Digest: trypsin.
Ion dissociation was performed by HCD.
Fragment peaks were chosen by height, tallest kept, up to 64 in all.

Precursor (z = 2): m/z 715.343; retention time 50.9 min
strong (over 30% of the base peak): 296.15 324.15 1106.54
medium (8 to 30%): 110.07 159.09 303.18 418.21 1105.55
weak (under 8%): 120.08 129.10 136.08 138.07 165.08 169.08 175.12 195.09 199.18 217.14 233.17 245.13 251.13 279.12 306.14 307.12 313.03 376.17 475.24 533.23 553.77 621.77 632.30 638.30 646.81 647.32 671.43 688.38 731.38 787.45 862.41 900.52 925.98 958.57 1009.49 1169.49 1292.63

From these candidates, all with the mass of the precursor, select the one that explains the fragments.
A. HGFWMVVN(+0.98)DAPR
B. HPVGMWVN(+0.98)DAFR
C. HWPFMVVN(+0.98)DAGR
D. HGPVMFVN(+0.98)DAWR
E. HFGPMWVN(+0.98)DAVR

Candidate C: HWPFMVVN(+0.98)DAGR. How many b and y ions does each candidate match? 4 for A, 3 for B, 13 for C, 4 for D and 3 for E.

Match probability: 0.99
Ions assigned: y1 = 175.12, y3 = 303.18, y4 = 418.21, y5 = 533.23, y6 = 632.30, y7 = 731.38, y8 = 862.41, y9 = 1009.49, y10 = 1106.54, y10²⁺ = 553.77, y11 = 1292.63, y11²⁺ = 646.81, b2 = 324.15, y11-NH3²⁺ = 638.30, b2-H2O = 306.14, a2 = 296.15, internal PF-CO = 217.14, internal PF = 245.13, internal PFM = 376.17, internal PFMV = 475.24, imm(H) = 110.07, imm(F) = 120.08, imm(W) = 159.09, y11²⁺ isotope = 647.32